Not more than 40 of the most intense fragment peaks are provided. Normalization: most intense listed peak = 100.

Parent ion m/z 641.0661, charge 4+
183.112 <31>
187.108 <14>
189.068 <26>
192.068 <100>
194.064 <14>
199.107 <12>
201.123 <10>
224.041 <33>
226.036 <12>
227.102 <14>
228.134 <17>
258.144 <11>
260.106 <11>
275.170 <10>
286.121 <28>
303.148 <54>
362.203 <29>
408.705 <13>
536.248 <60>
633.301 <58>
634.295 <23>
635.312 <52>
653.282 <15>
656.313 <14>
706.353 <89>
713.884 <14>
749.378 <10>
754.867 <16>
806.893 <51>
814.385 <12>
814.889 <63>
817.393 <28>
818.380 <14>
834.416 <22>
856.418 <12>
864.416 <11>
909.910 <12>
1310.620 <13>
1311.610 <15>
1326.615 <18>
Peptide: C[+71.0371]KP[+15.9949]VNTFVHESLADVQAVC[+71.0371]SQK, probability 20%; alternatively C[+71.0371]KPVNTFVH[+15.9949]ESLADVQAVC[+71.0371]SQK, probability 15%
The fragments leave the site open.
Measured neutral mass: 2560.235 Da
Fragment annotation (top candidate):
183.112 <31> SL-18 internal
187.108 <14> n/a
189.068 <26> n/a
192.068 <100> n/a
194.064 <14> n/a
199.107 <12> n/a
201.123 <10> SL internal
224.041 <33> n/a
226.036 <12> n/a
227.102 <14> n/a
228.134 <17> VQ internal
258.144 <11> y2-17
260.106 <11> n/a
275.170 <10> y2
286.121 <28> b2-17
303.148 <54> b2
362.203 <29> y3
408.705 <13> y7-18^2
536.248 <60> y4
633.301 <58> n/a
634.295 <23> n/a
635.312 <52> y5
653.282 <15> n/a
656.313 <14> b11-18^2
706.353 <89> y6
713.884 <14> n/a
749.378 <10> n/a
754.867 <16> n/a
806.893 <51> n/a
814.385 <12> n/a
814.889 <63> b14^2
817.393 <28> y7-17
818.380 <14> n/a
834.416 <22> y7
856.418 <12> n/a
864.416 <11> b15^2
909.910 <12> n/a
1310.620 <13> n/a
1311.610 <15> b11-18
1326.615 <18> n/a

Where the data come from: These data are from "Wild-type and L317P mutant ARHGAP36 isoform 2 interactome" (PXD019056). Sample: Mus musculus. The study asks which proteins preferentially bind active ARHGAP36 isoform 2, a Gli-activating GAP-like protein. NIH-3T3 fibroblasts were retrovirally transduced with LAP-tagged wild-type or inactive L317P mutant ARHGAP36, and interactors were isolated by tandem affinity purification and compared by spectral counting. Sample details: strain: NIH-3T3; material: fibroblast cells; treatment: retroviral transduction of ARHGAP36-LAP; time: 24 hours after transduction; medium: DMEM with 10% calf serum; extract: LAP tandem affinity purification (anti-GFP and S-protein beads), on-bead digest. The sample was digested using trypsin.